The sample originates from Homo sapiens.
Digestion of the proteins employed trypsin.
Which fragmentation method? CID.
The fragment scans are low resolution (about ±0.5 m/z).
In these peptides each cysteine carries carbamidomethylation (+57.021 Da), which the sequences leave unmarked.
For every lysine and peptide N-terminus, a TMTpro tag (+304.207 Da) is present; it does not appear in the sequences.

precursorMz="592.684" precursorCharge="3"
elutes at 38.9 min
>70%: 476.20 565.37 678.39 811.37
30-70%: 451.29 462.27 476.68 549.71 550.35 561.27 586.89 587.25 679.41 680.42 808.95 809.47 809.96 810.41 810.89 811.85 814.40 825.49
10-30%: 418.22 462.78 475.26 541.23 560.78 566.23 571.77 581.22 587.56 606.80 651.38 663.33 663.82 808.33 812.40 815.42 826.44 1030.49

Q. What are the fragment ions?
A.
- y1, 451.29
- y2, 565.37
- y3, 678.39
- y4, 825.49
- y8 2+, 651.38
- b2, 475.26
- b5, 814.40
- b6 2+, 476.20
- b7 2+, 549.71
- b8 2+, 606.80
- b9 2+, 663.82
- b7-NH3 2+ or b7-H2O 2+, 541.23
- prec-H2O 3+, 586.89
- y2 M+1, 566.23
- y3 M+1, 679.41
- b5 M+1, 815.42
- y4 M+1, 826.44

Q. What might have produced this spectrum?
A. AVPQNHFLNK
Certainty: high, 99%
Runners-up: none close

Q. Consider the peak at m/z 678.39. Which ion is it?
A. At m/z 678.39 the ion is y3, which denotes the last 3 residues (LNK), charge 1+.

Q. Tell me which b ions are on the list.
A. b2, b5, b6, b7, b8 and b9.

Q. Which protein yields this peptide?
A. Cytoskeleton-associated protein 2-like (CKAP2L, Q8IYA6), residues 425 to 434.

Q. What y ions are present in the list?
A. y1, y2, y3, y4 and y8.